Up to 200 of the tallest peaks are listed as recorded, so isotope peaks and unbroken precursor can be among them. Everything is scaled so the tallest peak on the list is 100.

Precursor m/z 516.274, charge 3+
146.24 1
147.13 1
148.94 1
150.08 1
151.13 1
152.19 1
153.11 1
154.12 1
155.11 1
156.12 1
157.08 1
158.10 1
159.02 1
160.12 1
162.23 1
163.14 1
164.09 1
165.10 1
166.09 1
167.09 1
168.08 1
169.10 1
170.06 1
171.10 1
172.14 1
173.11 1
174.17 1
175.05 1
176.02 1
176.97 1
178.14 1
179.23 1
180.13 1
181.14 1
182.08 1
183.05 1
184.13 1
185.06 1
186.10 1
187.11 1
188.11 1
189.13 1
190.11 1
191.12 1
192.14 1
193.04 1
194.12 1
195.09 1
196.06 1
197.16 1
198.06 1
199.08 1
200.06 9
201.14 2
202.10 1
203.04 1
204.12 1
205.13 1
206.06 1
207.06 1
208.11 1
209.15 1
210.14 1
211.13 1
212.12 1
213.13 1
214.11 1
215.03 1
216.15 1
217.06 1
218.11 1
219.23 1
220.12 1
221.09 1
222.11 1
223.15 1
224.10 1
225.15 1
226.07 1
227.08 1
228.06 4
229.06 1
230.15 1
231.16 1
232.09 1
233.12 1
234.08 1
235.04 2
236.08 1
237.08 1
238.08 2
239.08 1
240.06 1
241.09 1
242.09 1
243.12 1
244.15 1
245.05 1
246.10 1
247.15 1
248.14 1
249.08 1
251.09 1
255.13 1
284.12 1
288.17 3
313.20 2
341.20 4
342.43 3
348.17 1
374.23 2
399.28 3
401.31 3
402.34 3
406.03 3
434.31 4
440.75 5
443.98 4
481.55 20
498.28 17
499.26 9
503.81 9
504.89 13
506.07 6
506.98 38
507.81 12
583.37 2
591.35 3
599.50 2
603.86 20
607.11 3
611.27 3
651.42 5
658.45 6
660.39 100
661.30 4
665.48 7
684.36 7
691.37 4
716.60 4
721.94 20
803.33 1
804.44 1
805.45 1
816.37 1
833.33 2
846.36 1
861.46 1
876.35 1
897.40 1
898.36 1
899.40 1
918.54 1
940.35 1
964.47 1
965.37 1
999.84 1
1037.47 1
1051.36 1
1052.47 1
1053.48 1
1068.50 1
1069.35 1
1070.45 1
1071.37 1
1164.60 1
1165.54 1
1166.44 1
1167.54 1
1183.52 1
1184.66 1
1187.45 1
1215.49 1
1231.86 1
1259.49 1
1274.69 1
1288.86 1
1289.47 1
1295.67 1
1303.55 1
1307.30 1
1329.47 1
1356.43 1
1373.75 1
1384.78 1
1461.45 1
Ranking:
#1 NIIHEEVEK[+8.0142]YEK[+8.0142]	very high
Theoretical neutral mass: 1545.8010 Da
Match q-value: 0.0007
Protein match: Interferon-induced GTP-binding protein Mx2 (MX2, P20592)
Protein positions: 474-485
Order not shown by the fragments: N1-I2, H4-E6, V7-E8, K9-K12
Matched peaks:
- 660.39: y10(2+)
- 603.86: y9(2+)
- 200.06: a2
- 651.42: y10-H2O(2+)
- 440.75: y10(3+)
- 228.06: b2
- 341.20: b3
- 406.03: y6(2+)
- 583.37: y4
- 313.20: a3

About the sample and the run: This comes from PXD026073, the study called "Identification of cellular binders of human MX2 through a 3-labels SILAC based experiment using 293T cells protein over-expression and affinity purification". Species of origin: Homo sapiens. Sample details: strain: 293T; material: cell lysate; extract: streptavidin affinity purification. Proteolytic enzyme: trypsin. MS/MS acquired on LTQ Orbitrap Velos. Fragment masses are of low resolution, good to about 0.5 m/z.